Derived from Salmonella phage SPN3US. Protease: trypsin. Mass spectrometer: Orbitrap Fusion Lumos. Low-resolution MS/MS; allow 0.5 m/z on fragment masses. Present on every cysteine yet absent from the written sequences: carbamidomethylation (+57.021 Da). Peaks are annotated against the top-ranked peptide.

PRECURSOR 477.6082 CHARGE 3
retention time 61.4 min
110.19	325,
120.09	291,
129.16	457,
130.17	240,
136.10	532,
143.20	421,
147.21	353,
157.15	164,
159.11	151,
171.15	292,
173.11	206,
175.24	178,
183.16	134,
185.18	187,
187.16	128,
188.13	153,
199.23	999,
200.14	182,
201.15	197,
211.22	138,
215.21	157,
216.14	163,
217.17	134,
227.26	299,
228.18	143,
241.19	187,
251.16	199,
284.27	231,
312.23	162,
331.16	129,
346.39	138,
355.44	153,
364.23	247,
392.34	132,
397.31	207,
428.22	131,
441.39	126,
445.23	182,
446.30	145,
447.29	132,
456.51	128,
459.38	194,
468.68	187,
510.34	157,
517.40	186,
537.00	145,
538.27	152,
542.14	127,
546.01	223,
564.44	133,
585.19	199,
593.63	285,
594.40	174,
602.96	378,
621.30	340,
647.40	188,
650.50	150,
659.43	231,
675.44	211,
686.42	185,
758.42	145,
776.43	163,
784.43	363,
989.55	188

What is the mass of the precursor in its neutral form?
Neutral mass = 3 × (m/z − 1.00728) = 1429.803 Da.

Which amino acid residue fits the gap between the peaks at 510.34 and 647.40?
The spacing comes out at 137.06. That corresponds to histidine (H), residue mass 137.06.

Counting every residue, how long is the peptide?
The peptide is 12 residues long.

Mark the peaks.
147.21	y1
284.27	y2
397.31	y3
510.34	y4
647.40	y5
989.55	y8
546.01	y9++
602.96	y10++
659.43	y11++
227.26	b2
784.43	b7
129.16	y1-H2O
199.23	a2
110.19	immonium H

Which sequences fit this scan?
LLNTNDIHLLHK
Confidence in the match: 99%
Other possibilities: none in contention

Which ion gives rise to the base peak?
What appears at m/z 199.23 is a2, namely the first 2 residues (LL), charge 1+, minus CO.

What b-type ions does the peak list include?
b2 and b7.

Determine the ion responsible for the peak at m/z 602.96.
Identity of m/z 602.96: y10++ - the last 10 residues (NTNDIHLLHK), charge 2+.